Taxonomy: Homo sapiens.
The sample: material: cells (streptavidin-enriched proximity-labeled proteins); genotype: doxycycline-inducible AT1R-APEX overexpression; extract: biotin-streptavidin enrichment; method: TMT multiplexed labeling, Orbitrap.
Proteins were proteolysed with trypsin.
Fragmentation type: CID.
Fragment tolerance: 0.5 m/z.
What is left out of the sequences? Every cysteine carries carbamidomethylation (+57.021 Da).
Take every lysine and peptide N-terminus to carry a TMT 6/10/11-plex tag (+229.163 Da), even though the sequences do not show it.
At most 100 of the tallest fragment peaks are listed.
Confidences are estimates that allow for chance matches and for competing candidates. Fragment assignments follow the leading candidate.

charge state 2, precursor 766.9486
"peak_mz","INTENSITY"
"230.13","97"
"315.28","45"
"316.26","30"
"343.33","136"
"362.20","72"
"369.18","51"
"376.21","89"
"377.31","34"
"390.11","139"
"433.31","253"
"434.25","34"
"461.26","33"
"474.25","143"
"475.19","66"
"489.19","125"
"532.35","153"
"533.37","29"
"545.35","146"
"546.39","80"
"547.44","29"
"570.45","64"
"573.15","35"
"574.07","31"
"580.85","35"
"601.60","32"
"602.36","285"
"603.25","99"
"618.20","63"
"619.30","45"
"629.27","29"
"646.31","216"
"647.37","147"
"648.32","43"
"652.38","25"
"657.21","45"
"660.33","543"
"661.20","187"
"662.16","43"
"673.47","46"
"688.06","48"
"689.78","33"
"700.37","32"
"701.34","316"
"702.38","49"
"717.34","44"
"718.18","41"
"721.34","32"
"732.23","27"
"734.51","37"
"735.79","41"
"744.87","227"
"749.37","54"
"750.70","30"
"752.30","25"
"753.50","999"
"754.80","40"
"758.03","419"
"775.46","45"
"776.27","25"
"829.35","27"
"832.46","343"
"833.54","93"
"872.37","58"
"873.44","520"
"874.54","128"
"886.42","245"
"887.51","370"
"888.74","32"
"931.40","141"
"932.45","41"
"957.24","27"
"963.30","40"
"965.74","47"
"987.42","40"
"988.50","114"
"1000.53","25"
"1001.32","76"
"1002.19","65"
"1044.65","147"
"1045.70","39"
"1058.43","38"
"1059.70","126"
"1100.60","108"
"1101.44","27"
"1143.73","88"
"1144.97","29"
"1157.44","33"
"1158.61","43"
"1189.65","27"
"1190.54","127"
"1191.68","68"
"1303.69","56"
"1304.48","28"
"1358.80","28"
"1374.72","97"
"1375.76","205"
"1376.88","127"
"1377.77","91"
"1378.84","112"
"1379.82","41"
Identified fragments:
y_1: 376.21
y_2: 433.31
y_3: 532.35
y_5: 660.33
y_6: 775.46
y_7: 832.46
y_8: 931.40
y_9: 1044.65
y_10: 1143.73
b_1: 390.11
b_2: 489.19
b_3: 602.36
b_4: 701.34
b_6: 873.44
b_9: 1100.60
a_1: 362.20
a_2: 461.26
a_4: 673.47
precursor-H2O++: 758.03
y_2 13C: 434.25
y_3 13C: 533.37
y_5 13C: 661.20
b_4 13C: 702.38
y_6 13C: 776.27
y_7 13C: 833.54
b_6 13C: 874.54
y_8 13C: 932.45
y_9 13C: 1045.70
b_9 13C: 1101.44
Ranking: {"CVLVGDGAVGK": "99%"}
Modifications: only the fixed ones; Calculated mass: 1531.8798 Da; Precursor mass error: +1.9 ppm; Explained intensity: 43%; Bond coverage: 9 of 10; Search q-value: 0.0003; Measured neutral mass: 1531.883 Da; Order taken from the database: G7-A8